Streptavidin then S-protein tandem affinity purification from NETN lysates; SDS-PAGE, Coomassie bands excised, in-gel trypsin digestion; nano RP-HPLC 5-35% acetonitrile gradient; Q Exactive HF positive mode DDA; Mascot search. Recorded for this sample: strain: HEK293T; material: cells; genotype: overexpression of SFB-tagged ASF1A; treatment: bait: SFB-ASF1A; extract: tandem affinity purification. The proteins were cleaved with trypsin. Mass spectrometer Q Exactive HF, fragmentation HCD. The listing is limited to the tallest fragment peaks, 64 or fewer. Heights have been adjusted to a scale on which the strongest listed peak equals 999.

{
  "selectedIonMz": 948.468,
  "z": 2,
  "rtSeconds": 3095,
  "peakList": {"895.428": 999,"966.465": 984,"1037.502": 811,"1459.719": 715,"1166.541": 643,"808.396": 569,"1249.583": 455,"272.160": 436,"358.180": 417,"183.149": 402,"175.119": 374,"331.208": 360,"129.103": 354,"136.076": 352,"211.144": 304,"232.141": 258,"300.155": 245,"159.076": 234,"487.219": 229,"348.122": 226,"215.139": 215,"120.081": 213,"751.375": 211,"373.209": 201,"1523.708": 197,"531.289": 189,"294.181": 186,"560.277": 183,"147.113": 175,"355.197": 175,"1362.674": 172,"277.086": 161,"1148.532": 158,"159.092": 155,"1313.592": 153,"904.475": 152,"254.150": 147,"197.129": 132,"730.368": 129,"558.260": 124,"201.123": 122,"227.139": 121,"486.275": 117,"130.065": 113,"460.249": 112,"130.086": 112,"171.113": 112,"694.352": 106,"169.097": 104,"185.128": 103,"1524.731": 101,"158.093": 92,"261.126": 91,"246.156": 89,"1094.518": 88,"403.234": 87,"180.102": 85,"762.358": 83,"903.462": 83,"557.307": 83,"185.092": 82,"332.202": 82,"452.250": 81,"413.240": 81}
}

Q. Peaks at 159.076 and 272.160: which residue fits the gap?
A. A gap of 113.084 fits leucine or isoleucine (L/I), residue mass 113.084.

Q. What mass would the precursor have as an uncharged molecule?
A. Mass (neutral) 1894.921 Da, computed as (m/z − 1.00728) × 2.

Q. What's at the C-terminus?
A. That is arginine (R).

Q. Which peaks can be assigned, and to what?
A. 136.08: Y immonium; 158.09: y1-NH3; 159.08: b2; 171.11: int(GL); 175.12: y1; 183.15: int(PL-CO); 197.13: int(LT-H2O); 211.14: int(PL); 215.14: int(LT); 232.14: y2; 254.15: b3-H2O; 261.13: int(LM(+15.99)); 272.16: b3; 277.09: int(M(+15.99)E); 300.16: int(AEV); 331.21: y3; 348.12: int(M(+15.99)EA); 355.20: b4-H2O; 358.18: int(PLM(+15.99)); 373.21: b4; 452.25: b5-H2O; 460.25: y4; 487.22: int(PLM(+15.99)E); 531.29: y5; 558.26: int(PLM(+15.99)EA); 694.35: y6; 730.37: y15-CH4SO²⁺; 751.38: y7; 762.36: y15²⁺; 808.40: y8; 895.43: y9; 966.47: y10; 1037.50: y11; 1148.53: y12-H2O; 1166.54: y12; 1249.58: y13-CH4SO; 1313.59: y13; 1362.67: y14-CH4SO; 1459.72: y15-CH4SO; 1523.71: y15

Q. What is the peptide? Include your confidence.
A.
* TGLTPLM(+15.99)EAASGGYAEVGR | confident, 99%